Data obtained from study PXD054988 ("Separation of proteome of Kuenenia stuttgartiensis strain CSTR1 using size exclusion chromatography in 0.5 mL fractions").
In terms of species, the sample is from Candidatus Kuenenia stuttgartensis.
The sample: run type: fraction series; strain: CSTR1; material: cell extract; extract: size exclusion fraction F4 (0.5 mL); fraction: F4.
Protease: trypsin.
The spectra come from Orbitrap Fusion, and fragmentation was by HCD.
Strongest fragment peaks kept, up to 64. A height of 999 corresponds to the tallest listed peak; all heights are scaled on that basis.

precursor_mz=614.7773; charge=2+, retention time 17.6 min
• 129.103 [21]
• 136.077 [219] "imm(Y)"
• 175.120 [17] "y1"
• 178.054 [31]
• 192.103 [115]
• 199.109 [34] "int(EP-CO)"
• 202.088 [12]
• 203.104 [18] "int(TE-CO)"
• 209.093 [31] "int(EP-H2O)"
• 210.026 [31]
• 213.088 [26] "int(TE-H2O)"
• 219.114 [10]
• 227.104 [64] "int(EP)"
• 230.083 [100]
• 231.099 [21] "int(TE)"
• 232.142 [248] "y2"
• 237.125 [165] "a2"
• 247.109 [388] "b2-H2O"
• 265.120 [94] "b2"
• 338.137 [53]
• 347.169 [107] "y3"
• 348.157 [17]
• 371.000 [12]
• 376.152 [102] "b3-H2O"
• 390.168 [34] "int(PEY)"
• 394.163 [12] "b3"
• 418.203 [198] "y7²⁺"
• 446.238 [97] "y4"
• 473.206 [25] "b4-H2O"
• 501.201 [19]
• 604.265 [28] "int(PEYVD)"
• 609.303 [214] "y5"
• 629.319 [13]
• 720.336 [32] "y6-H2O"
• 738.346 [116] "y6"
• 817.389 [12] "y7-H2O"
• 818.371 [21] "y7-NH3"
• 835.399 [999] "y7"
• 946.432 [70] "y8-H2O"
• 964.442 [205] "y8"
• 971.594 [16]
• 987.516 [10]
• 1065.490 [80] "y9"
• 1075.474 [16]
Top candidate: YTEPEYVDGR (99%)
Modifications: none
Chemical formula: C54H77N13O20
Precursor error: -0.6 ppm
Matched intensity: 89%
Bonds covered: 9 of 9
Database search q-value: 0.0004
Protein: Hydroxylamine oxidoreductase (hao, Q1PX48)
Residues: 70-79
Species: Kuenenia stuttgartiensis
Measured neutral mass: 1227.540 Da
Order not shown by the fragments: none